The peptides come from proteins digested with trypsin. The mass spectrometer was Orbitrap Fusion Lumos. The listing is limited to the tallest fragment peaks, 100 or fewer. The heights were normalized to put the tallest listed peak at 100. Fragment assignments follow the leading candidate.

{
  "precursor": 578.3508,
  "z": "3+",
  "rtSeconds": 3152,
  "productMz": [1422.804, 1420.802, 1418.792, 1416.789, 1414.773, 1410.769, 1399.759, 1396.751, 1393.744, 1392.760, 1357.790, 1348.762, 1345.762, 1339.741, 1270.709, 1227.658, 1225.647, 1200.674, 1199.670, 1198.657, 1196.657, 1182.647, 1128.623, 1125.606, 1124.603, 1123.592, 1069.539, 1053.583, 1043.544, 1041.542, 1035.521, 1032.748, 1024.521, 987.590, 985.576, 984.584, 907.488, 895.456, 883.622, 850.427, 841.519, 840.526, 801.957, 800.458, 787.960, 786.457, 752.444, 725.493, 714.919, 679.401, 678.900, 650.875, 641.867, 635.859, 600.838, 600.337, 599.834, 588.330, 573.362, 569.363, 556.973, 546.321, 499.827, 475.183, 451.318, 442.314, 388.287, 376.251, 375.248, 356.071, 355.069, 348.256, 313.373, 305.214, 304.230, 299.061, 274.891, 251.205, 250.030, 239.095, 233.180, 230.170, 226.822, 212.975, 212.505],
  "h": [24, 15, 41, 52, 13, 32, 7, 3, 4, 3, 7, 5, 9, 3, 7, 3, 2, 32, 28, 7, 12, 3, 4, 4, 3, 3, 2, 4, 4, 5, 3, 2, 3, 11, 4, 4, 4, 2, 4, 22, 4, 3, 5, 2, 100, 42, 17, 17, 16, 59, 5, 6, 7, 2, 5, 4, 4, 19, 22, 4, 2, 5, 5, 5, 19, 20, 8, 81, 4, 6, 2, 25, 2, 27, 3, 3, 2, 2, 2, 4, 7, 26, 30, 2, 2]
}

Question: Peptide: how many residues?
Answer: The peptide is 7 residues long.

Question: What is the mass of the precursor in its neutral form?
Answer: Take the m/z, subtract 1.00728, multiply what remains by 3, and you get 1732.031 Da.

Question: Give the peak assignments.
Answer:
- y1, 451.318
- y2, 883.622
- y2^2, 442.314
- y3^2, 499.827
- y4^2, 573.362
- y6, 1357.790
- y6^2, 679.401
- b1, 376.251
- b3, 588.330
- b5, 850.427
- b6^2, 641.867
- a1, 348.256
- PDFD internal, 475.183
- PDFDK[TMTpro] internal, 907.488
- intact tag, 305.214

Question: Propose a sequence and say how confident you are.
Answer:
#1 [TMTpro]-APDFDK[TMTpro]K[TMTpro] [secure]

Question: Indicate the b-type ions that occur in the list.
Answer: b1, b3, b5 and b6.

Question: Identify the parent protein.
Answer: Uncharacterized protein (Bd1970, Q6MLN7), residues 88 to 94.

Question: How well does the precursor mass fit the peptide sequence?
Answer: Theory gives m/z 578.3520; the error is then -2.0 ppm.